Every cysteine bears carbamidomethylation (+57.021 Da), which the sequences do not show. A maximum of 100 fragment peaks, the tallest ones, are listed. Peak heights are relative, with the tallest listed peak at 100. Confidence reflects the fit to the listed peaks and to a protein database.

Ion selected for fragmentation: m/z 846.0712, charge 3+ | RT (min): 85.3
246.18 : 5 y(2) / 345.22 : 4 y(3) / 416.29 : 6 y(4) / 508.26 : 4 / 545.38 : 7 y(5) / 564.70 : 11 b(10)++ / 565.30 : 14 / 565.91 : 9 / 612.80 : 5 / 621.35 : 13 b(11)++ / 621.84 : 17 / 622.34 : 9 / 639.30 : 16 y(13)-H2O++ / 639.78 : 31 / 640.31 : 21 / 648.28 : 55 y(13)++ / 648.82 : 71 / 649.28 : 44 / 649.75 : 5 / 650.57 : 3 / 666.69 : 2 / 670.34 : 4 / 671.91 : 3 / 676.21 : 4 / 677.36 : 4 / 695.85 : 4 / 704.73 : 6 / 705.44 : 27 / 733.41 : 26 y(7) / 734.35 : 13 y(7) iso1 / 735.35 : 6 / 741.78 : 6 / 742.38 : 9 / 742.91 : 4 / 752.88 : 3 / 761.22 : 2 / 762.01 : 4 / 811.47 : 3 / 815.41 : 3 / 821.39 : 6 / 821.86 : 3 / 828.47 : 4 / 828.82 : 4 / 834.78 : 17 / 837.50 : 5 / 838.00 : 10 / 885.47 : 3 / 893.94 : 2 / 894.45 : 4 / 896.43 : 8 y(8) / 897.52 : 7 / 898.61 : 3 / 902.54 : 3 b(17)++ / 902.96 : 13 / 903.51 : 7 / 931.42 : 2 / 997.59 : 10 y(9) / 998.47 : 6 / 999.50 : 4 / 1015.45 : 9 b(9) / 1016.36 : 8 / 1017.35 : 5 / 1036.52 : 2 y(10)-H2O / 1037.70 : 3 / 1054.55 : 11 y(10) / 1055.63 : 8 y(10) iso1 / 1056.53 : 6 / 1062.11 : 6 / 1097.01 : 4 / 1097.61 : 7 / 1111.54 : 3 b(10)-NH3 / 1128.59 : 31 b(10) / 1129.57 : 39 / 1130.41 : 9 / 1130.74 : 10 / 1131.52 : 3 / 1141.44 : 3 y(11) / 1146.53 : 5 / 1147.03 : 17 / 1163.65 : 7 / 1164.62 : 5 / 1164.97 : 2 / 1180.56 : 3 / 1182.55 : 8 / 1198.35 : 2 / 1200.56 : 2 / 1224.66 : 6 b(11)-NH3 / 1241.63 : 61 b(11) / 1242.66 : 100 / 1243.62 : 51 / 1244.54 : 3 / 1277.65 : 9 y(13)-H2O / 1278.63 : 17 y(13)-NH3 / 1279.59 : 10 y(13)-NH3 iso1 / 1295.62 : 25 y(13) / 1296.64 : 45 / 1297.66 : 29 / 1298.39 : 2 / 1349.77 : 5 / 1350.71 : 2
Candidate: ETYNAEHAVIIPGSGTYGMEAVAR
Match probability: 0.99
Calculated monoisotopic mass: 2535.2064 Da | Intensity explained: 31% | Protein: alanine--glyoxylate transaminase (AB1Y20_022854, A0AB34JE10) | Protein's organism: Prymnesium parvum | Precursor neutral mass: 2535.192 Da | Order not fixed by the main ion series: E1-V9, P12-G13, G18-M19, A23-R24

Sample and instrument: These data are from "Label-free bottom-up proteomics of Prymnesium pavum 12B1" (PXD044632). Sampled organism(s): Prymnesium parvum. Protease: trypsin. Acquisition: CID on Orbitrap Fusion. MS2 resolution: low (0.5 m/z tolerance).